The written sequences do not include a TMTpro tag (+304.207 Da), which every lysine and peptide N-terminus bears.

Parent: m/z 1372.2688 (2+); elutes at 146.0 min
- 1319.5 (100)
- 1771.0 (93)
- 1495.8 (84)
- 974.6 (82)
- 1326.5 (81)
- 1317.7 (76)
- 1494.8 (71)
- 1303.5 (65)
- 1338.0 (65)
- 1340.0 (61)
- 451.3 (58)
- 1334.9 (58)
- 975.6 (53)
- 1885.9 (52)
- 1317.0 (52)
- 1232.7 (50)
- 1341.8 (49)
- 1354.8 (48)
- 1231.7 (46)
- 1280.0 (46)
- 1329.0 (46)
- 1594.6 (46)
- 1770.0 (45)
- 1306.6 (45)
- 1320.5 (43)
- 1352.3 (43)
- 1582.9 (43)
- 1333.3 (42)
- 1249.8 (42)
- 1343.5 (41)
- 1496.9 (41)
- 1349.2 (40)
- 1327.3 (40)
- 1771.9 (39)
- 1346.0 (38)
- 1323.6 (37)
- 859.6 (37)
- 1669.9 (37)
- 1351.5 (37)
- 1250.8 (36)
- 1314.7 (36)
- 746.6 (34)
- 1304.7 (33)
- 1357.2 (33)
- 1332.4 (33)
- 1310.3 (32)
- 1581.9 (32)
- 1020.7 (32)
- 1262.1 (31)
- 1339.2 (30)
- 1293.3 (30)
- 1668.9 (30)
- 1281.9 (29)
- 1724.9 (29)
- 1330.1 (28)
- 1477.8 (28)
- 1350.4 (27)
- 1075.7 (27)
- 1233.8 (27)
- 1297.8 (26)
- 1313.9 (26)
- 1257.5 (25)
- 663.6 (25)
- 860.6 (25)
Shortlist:
* ISQLLDTSSPTFELEDLVK, probability 0.99
Calculated mass: 2742.5188 Da
Matched intensity: 26%
Protein match: Secernin-3 (SCRN3, Q0VDG4)
Precursor neutral mass: 2742.523 Da
Termini: one end was not made by the enzyme
Stretches of unproven order: I1-L4, P10-E13, L14-D16, L17-V18
Annotated peaks:
- 1319.5 (100) <n/a>
- 1771.0 (93) <n/a>
- 1495.8 (84) <n/a>
- 974.6 (82) <b6>
- 1326.5 (81) <n/a>
- 1317.7 (76) <n/a>
- 1494.8 (71) <y10>
- 1303.5 (65) <n/a>
- 1338.0 (65) <n/a>
- 1340.0 (61) <n/a>
- 451.3 (58) <y1>
- 1334.9 (58) <n/a>
- 975.6 (53) <b6+i>
- 1885.9 (52) <n/a>
- 1317.0 (52) <n/a>
- 1232.7 (50) <n/a>
- 1341.8 (49) <n/a>
- 1354.8 (48) <n/a>
- 1231.7 (46) <b9-H2O>
- 1280.0 (46) <n/a>
- 1329.0 (46) <n/a>
- 1594.6 (46) <n/a>
- 1770.0 (45) <y13>
- 1306.6 (45) <n/a>
- 1320.5 (43) <n/a>
- 1352.3 (43) <n/a>
- 1582.9 (43) <n/a>
- 1333.3 (42) <n/a>
- 1249.8 (42) <b9>
- 1343.5 (41) <n/a>
- 1496.9 (41) <n/a>
- 1349.2 (40) <n/a>
- 1327.3 (40) <n/a>
- 1771.9 (39) <n/a>
- 1346.0 (38) <n/a>
- 1323.6 (37) <n/a>
- 859.6 (37) <b5>
- 1669.9 (37) <y12+i>
- 1351.5 (37) <n/a>
- 1250.8 (36) <b9+i>
- 1314.7 (36) <n/a>
- 746.6 (34) <b4>
- 1304.7 (33) <n/a>
- 1357.2 (33) <n/a>
- 1332.4 (33) <n/a>
- 1310.3 (32) <n/a>
- 1581.9 (32) <y11>
- 1020.7 (32) <y6>
- 1262.1 (31) <n/a>
- 1339.2 (30) <n/a>
- 1293.3 (30) <n/a>
- 1668.9 (30) <y12>
- 1281.9 (29) <n/a>
- 1724.9 (29) <n/a>
- 1330.1 (28) <n/a>
- 1477.8 (28) <y10-NH3>
- 1350.4 (27) <n/a>
- 1075.7 (27) <b7>
- 1233.8 (27) <n/a>
- 1297.8 (26) <n/a>
- 1313.9 (26) <n/a>
- 1257.5 (25) <n/a>
- 663.6 (25) <y3>
- 860.6 (25) <b5+i>

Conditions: The sample was obtained from Homo sapiens. Digested with trypsin. Peptides were fragmented with CID and the spectra were recorded on Orbitrap Fusion Lumos. Fragment tolerance: 0.5 m/z.